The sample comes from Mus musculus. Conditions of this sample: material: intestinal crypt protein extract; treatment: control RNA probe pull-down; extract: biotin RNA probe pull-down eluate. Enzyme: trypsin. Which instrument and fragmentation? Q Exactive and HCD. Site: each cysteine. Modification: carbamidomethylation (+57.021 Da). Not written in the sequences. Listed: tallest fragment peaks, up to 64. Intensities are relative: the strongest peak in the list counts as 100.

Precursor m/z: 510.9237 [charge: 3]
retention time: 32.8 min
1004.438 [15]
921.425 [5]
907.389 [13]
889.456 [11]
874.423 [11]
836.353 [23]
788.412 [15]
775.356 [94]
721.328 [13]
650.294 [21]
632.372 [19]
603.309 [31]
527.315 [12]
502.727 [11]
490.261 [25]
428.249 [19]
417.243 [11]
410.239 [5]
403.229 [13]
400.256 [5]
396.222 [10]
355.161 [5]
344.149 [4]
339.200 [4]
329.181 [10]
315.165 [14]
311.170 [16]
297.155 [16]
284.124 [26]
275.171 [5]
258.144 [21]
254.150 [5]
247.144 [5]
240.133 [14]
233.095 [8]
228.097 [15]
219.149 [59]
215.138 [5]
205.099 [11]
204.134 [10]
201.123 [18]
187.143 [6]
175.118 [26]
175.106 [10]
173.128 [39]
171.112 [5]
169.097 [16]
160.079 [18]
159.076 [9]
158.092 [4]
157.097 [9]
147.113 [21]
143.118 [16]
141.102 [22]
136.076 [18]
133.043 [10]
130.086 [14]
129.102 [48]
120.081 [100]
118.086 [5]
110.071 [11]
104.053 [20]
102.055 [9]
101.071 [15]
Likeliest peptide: VGLSAVPADACSGAQK (prob. 99%)
Mods: only the fixed ones | Formula: C63H107N19O23S | Mass error: -1.0 ppm | Backbone bonds with an ion: 11 of 15 | Protein match: N-acylneuraminate cytidylyltransferase (Cmas, Q99KK2) | Location: 382-397 | Taxon: Mus musculus | Residues the ladder does not order: V1-G2, L3-A5, G13-A14
Fragment matches:
1004.438 [15] [y10]
921.425 [5] [none]
907.389 [13] [y9]
889.456 [11] [none]
874.423 [11] [none]
836.353 [23] [y8]
788.412 [15] [none]
775.356 [94] [none]
721.328 [13] [y7]
650.294 [21] [y6]
632.372 [19] [none]
603.309 [31] [none]
527.315 [12] [b6]
502.727 [11] [y10++]
490.261 [25] [y5]
428.249 [19] [b5]
417.243 [11] [none]
410.239 [5] [b5-H2O]
403.229 [13] [y4]
400.256 [5] [a5]
396.222 [10] [none]
355.161 [5] [int. PADA]
344.149 [4] [none]
339.200 [4] [b4-H2O]
329.181 [10] [y3-NH3]
315.165 [14] [none]
311.170 [16] [none]
297.155 [16] [none]
284.124 [26] [int. PAD]
275.171 [5] [y2]
258.144 [21] [y2-NH3]
254.150 [5] [none]
247.144 [5] [none]
240.133 [14] [none]
233.095 [8] [none]
228.097 [15] [none]
219.149 [59] [none]
215.138 [5] [none]
205.099 [11] [none]
204.134 [10] [none]
201.123 [18] [none]
187.143 [6] [none]
175.118 [26] [none]
175.106 [10] [none]
173.128 [39] [none]
171.112 [5] [none]
169.097 [16] [none]
160.079 [18] [none]
159.076 [9] [none]
158.092 [4] [none]
157.097 [9] [b2]
147.113 [21] [y1]
143.118 [16] [none]
141.102 [22] [none]
136.076 [18] [none]
133.043 [10] [imm(C(cam))]
130.086 [14] [y1-NH3]
129.102 [48] [a2]
120.081 [100] [none]
118.086 [5] [none]
110.071 [11] [none]
104.053 [20] [none]
102.055 [9] [none]
101.071 [15] [imm(Q)]